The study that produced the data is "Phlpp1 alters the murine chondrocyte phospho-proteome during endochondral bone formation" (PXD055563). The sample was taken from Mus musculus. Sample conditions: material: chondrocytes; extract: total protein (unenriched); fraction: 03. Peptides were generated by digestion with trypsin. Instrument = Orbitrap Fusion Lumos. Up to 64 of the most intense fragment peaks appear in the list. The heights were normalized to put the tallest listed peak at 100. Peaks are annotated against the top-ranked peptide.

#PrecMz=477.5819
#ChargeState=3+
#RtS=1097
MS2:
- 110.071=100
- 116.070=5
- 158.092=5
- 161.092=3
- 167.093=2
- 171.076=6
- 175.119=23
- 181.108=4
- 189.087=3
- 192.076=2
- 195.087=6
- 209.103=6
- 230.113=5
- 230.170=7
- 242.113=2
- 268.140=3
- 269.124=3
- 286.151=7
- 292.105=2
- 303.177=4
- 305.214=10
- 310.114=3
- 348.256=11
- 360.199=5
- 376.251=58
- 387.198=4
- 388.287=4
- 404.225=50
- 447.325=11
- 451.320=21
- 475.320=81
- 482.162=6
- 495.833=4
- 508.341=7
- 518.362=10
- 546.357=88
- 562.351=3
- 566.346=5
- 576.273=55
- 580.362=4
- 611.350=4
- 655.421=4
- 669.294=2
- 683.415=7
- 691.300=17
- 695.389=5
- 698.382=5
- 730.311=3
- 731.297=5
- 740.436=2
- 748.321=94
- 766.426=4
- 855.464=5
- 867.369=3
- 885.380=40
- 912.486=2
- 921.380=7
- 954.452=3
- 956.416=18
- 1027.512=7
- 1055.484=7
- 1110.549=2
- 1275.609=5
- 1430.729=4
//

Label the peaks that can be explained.
y1 +R 175.119; y2 +Q 303.177; y3 +T 404.225; y5 +GD 576.273; y6 +D 691.300; y7 +G 748.321; y8 +H 885.380; y9 +A 956.416; y10 +V 1055.484; b1 +(+304.21)-A 376.251; b2 +V 475.320; b3 +A 546.357; b4 +H 683.415; b5 +G 740.436; b6 +D 855.464; b7 +G 912.486; b8 +D 1027.512; y1-NH3 158.092; y2-NH3 286.151; y3-NH3 387.198; y7-H2O 730.311; y7-NH3 731.297; y8-H2O 867.369; b9-H2O 1110.549; a1 348.256; a2 447.325; a3 518.362; a4 655.421; precursor 1430.729; int(HG-CO) 167.093; int(AH-CO) 181.108; int(HG) 195.087; int(AH) 209.103; int(TQ) 230.113; int(HGD) 310.114; Imm-H 110.071; intact tag 305.214

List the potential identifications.
1) (+304.21)-AVAHGDGDTQR: 99%

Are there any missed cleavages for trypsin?
No site was missed.

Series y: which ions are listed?
y1, y2, y3, y5, y6, y7, y8, y9 and y10.

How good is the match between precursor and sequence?
We calculate m/z 477.5818, so the error is +0.3 ppm.

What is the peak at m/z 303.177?
m/z 303.177 is identified as y2, representing the last 2 residues (QR), charge 1+.